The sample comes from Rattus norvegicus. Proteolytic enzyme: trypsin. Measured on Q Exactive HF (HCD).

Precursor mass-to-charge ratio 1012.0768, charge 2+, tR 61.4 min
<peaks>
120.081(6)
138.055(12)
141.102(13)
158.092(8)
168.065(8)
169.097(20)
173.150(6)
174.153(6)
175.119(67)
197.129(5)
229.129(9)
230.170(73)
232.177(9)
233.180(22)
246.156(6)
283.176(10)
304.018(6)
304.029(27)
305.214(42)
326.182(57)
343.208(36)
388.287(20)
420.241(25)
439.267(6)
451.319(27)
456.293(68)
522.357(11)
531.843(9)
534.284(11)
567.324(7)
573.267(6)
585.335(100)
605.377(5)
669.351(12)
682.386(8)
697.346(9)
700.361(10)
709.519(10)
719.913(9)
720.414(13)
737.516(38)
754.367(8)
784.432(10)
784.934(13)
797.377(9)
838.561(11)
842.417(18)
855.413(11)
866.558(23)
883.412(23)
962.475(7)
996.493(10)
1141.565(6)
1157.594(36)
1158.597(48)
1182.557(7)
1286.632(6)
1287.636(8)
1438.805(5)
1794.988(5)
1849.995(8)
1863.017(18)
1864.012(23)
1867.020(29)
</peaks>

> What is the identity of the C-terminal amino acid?
Arginine, written R.

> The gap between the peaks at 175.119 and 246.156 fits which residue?
Observed 71.037, residue mass 71.037, matched to alanine (A).

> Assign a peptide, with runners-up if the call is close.
(tmtpro)-K(tmtpro)EPVFNDELPAR
Assignment confidence: confident

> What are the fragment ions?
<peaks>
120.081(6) imm. F
138.055(12) ?
141.102(13) int(PA-CO)
158.092(8) y1-NH3
168.065(8) ?
169.097(20) int(PA)
173.150(6) ?
174.153(6) ?
175.119(67) y1
197.129(5) int(PV)
229.129(9) y2-NH3
230.170(73) ?
232.177(9) ?
233.180(22) ?
246.156(6) y2
283.176(10) ?
304.018(6) ?
304.029(27) ?
305.214(42) tag ion
326.182(57) y3-NH3
343.208(36) y3
388.287(20) ?
420.241(25) ?
439.267(6) y4-NH3
451.319(27) ?
456.293(68) y4
522.357(11) ?
531.843(9) ?
534.284(11) ?
567.324(7) y5-H2O
573.267(6) int(PVFND)
585.335(100) y5
605.377(5) ?
669.351(12) ?
682.386(8) ?
697.346(9) ?
700.361(10) y6
709.519(10) a1
719.913(9) b7²⁺
720.414(13) b7²⁺+i
737.516(38) b1
754.367(8) ?
784.432(10) b8²⁺
784.934(13) b8²⁺+i
797.377(9) y7-NH3
838.561(11) a2
842.417(18) ?
855.413(11) ?
866.558(23) b2
883.412(23) ?
962.475(7) ?
996.493(10) ?
1141.565(6) ?
1157.594(36) y10
1158.597(48) y10+i
1182.557(7) ?
1286.632(6) y11
1287.636(8) y11+i
1438.805(5) b7
1794.988(5) ?
1849.995(8) ?
1863.017(18) ?
1864.012(23) ?
1867.020(29) ?
</peaks>